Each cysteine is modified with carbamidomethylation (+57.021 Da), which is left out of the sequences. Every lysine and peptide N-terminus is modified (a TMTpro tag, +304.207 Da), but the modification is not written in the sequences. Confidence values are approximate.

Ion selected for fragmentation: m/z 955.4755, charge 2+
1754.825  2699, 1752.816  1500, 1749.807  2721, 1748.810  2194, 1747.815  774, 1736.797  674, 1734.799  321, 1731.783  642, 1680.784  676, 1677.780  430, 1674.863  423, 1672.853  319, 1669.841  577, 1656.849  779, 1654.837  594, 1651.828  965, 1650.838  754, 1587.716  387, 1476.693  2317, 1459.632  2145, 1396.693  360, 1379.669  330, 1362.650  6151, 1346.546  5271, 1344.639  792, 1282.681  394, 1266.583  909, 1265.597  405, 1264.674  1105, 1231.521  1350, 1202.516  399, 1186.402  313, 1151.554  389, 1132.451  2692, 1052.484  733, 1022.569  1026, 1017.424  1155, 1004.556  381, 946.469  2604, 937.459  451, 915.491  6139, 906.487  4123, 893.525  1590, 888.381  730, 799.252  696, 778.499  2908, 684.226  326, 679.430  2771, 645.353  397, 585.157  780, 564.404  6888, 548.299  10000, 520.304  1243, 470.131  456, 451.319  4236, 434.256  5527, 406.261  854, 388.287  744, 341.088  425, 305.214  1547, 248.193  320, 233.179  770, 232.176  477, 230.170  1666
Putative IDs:
1. ENPY[+79.9663]EDVDLK (secure, 99%)
Modifications: phosphorylation on Y4
Calculated monoisotopic mass: 1908.9367 Da
Protein: DENN domain-containing protein 2B (DENND2B, P78524)
Position in protein: 498-507
Protein's organism: Homo sapiens
Order taken from the database: none
What each peak is:
305.21 whole tag
341.09 PY[+79.9663] internal
406.26 a1
434.26 b1
451.32 y1
470.13 PY[+79.9663]E internal
520.30 a2
548.30 b2
564.40 y2
585.16 PY[+79.9663]ED internal
645.35 b3
679.43 y3
684.23 PY[+79.9663]EDV internal
778.50 y4
799.25 PY[+79.9663]EDVD internal
888.38 b4
893.53 y5
906.49 precursor-H3PO4++
946.47 precursor-H2O++
1004.56 y6-H2O
1017.42 b5
1022.57 y6
1132.45 b6
1231.52 b7
1265.60 y7
1344.64 y8-H2O
1346.55 b8
1362.65 y8
1459.63 b9
1476.69 y9

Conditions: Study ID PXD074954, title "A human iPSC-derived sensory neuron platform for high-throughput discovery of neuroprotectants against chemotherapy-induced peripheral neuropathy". Taxon: Homo sapiens. Conditions of this sample: run type: fraction series; extract: Fe-NTA phosphopeptide enrichment; fraction: 7. Protease: trypsin. Spectra were recorded on Orbitrap Ascend using HCD fragmentation.